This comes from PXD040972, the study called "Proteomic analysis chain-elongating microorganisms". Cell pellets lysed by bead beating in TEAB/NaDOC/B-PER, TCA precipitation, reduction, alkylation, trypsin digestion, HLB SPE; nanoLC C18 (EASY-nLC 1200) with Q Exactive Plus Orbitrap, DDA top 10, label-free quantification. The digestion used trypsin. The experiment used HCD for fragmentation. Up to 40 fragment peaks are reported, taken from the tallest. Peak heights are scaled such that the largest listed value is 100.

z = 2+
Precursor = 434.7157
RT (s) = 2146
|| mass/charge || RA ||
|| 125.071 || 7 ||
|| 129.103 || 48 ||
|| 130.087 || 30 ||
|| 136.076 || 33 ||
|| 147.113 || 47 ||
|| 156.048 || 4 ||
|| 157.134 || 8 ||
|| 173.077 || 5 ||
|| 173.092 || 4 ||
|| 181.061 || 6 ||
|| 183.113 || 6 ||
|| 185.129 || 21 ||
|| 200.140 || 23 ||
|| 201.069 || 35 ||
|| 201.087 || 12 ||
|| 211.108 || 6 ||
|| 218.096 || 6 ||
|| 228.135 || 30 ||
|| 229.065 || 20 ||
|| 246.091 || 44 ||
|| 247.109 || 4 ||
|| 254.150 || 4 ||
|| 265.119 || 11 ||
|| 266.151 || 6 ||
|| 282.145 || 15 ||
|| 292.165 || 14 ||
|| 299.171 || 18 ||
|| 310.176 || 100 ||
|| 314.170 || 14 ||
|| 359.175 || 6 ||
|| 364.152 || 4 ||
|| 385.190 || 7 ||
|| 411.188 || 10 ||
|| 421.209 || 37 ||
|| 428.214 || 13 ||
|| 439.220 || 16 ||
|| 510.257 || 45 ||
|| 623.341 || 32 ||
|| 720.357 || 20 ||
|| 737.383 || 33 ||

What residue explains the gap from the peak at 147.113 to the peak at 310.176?
The gap equals 163.063 and corresponds to tyrosine (Y), which has a residue mass of 163.063.

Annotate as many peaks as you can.
mz,ion
147.113,y1 +K
310.176,y2 +Y
439.220,y3 +E
510.257,y4 +A
623.341,y5 +L
737.383,y6 +N
246.091,b2 +MN
359.175,b3 +L
129.103,y1-H2O
130.087,y1-NH3
292.165,y2-H2O
421.209,y3-H2O
720.357,y6-NH3
229.065,b2-NH3
218.096,a2
157.134,int LA-CO
173.092,int AE-CO
185.129,int LA
200.140,int NL-CO
201.087,int AE
228.135,int NL
299.171,int NLA
314.170,int LAE
364.152,int AEY
428.214,int NLAE
136.076,imm. Y

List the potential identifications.
MNLAEYK, 99%

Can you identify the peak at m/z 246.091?
That's b2 at m/z 246.091, in other words the first 2 residues (MN), charge 1+.

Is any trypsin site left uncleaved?
None.

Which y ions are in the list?
y1, y2, y3, y4, y5 and y6.

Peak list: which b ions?
b2 and b3.